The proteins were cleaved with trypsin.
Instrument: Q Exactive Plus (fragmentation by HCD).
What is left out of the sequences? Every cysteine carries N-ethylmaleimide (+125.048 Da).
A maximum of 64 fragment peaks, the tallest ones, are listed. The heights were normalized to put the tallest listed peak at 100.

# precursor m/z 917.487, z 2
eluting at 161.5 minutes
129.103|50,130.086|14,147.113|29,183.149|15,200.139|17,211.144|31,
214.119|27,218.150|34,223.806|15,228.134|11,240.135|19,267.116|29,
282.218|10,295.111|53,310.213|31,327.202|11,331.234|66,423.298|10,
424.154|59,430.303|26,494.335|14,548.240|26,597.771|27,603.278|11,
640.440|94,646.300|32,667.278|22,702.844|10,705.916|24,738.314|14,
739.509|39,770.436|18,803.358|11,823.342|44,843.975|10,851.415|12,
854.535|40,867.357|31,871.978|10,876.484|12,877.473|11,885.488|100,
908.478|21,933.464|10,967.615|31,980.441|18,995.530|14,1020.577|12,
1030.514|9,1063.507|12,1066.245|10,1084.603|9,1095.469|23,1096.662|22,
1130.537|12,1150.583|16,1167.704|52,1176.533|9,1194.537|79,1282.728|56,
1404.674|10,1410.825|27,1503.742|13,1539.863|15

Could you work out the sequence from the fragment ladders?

With a charge of 2+, the precursor at m/z 917.487 amounts to 1832.959 Da as a neutral molecule.

y ladder from the C-terminus, baseline water + proton = 19.018:
y1 147.113: +128.095 = K
y2 218.150: +71.037 = A
y3 331.234: +113.084 = L/I
y4 430.303: +99.069 = V
y6 640.440: +210.137 = maybe L/I + P; order not shown
y7 739.509: +99.069 = V
y8 854.535: +115.026 = D
y9 967.615: +113.080 = L/I
y10 1096.662: +129.047 = E
y11 1167.704: +71.042 = A
y12 1282.728: +115.024 = D
y13 1410.825: +128.097 = K
y14 1539.863: +129.038 = E
Mass difference, last y ion to MH+: 294.10 = maybe F + M(+15.99), or M + Y; order not shown

The b ladder begins at 1.007 (a proton) and is read from the N-terminus:
b2 295.111: +294.104 = maybe F + M(+15.99), or M + Y; order not shown
b3 424.154: +129.043 = E
b5 667.278: +243.124 = maybe D + K, or R + S; order not shown
b6 738.314: +71.036 = A
b7 867.357: +129.043 = E
b8 980.441: +113.084 = L/I
b9 1095.469: +115.028 = D
b10 1194.537: +99.068 = V
b12 1404.674: +210.137 = maybe L/I + P; order not shown
b13 1503.742: +99.068 = V
Taking water and the last b ion from MH+ leaves 312.21 = a mass that would fit R + R

Partial sequence: [294.104 Da]EKDAELDV[210.137 Da]VLAK. Mass does not tell L from I, so L stands for either.

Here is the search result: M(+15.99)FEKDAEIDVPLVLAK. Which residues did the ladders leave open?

Gap 294.104 -> M(+15.99)F (294.104)
Gap 210.137 -> PL (210.137)
Its calculated mass is 1832.959 Da, and the precursor gives 1832.959.

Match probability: 99%
Fragment ions:
| m/z | ion |
|---|---|
| 147.113 | y1 +K |
| 218.150 | y2 +A |
| 331.234 | y3 +L |
| 430.303 | y4 +V |
| 640.440 | y6 +PL |
| 739.509 | y7 +V |
| 854.535 | y8 +D |
| 967.615 | y9 +I |
| 1096.662 | y10 +E |
| 1167.704 | y11 +A |
| 1282.728 | y12 +D |
| 1410.825 | y13 +K |
| 705.916 | y13++ |
| 1539.863 | y14 +E |
| 770.436 | y14++ |
| 843.975 | y15++ +F |
| 295.111 | b2 +M(+15.99)F |
| 424.154 | b3 +E |
| 667.278 | b5 +KD |
| 738.314 | b6 +A |
| 867.357 | b7 +E |
| 980.441 | b8 +I |
| 1095.469 | b9 +D |
| 548.240 | b9++ |
| 1194.537 | b10 +V |
| 597.771 | b10++ |
| 646.300 | b11++ +P |
| 1404.674 | b12 +L |
| 702.844 | b12++ |
| 1503.742 | b13 +V |
| 129.103 | y1-H2O |
| 130.086 | y1-NH3 |
| 200.139 | y2-H2O |
| 603.278 | b5-CH4SO |
| 803.358 | b7-CH4SO |
| 1130.537 | b10-CH4SO |
| 1176.533 | b10-H2O |
| 267.116 | a2 |
| 885.488 | precursor-CH4SO++ |
| 908.478 | precursor-H2O++ |
| 183.149 | internal PL-CO |
| 211.144 | internal PL |
| 310.213 | internal VPL |
| 423.298 | internal PLVL |
| 494.335 | internal PLVLA |